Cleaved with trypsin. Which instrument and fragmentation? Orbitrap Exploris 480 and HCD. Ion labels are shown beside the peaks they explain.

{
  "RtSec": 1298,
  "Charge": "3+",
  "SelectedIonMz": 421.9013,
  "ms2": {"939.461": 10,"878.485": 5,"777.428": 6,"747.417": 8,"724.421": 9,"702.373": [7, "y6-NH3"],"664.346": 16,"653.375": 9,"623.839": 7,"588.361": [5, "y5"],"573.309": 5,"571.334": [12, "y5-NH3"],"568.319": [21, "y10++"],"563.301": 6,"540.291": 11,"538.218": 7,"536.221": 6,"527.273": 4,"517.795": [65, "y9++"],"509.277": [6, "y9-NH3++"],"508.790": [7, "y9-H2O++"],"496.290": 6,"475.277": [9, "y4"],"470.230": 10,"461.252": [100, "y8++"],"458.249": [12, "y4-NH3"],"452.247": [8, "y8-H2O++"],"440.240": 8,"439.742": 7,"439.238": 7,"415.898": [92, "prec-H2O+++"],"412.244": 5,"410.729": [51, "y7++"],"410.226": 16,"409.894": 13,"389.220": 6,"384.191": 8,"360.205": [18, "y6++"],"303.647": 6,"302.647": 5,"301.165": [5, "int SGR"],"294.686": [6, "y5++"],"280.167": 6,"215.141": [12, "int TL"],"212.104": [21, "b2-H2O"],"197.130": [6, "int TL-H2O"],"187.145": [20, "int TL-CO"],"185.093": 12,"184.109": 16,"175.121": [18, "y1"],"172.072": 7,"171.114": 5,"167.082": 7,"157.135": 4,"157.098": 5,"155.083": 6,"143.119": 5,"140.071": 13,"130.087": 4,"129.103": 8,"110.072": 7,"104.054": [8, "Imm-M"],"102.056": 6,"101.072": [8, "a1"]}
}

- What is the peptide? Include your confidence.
  QTLTTMLSGRR, 99%